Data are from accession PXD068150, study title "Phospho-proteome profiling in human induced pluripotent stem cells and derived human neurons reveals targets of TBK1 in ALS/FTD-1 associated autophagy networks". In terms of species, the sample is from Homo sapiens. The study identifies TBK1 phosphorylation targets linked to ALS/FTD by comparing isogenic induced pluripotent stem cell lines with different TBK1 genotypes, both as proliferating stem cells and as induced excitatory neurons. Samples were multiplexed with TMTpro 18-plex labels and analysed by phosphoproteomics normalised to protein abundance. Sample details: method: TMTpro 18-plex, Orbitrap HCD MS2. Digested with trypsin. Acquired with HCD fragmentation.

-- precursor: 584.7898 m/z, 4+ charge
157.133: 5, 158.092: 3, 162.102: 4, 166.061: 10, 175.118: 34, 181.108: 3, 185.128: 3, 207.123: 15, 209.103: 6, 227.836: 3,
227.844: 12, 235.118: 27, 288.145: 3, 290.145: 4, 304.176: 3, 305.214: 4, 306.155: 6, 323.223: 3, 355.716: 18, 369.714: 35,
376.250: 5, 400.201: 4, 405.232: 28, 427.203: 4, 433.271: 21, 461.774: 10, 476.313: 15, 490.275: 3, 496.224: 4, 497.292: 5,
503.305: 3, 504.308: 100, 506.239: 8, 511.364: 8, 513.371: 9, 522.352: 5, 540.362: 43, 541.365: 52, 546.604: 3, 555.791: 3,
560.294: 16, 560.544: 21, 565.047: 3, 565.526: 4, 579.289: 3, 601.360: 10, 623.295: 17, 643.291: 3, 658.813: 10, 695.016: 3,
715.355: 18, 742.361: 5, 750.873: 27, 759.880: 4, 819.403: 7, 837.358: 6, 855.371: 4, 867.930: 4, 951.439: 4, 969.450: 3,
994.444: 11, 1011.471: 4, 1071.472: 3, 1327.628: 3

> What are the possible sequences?
[+304.2071]-AGAPHALAPHPDRFS[+79.9663]HDR
Confidence in the match: high, 99%

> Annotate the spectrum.
504.308 b3; 369.714 b5(2+); 175.118 y1; 405.232 b6(2+); 750.873 y13-H3PO4(2+); 235.118 PH internal; 560.544 precursor-H3PO4(4+) iso1; 433.271 b2; 715.355 y12-H3PO4(2+); 623.295 y10-H3PO4(2+); 560.294 precursor-H3PO4(4+); 207.123 PH-CO internal; 476.313 a3; 601.360 b4; 658.813 y11-H3PO4(2+); 461.774 b7(2+); 506.239 y8-H3PO4(2+); 819.403 y14-H3PO4(2+); 306.155 APH internal; 209.103 HA internal; 157.133 AL-CO internal; 497.292 b8(2+); 376.250 b1; 867.930 y15-H3PO4(2+); 427.203 y3; 290.145 y2; 1011.471 y8-H3PO4; 400.201 y6-H3PO4(2+); 305.214 whole tag; 496.224 y4-H3PO4; 643.291 y5-H3PO4; 185.128 AL internal; 490.275 PHALA internal; 304.176 RF internal; 158.092 y1-NH3; 181.108 HA-CO internal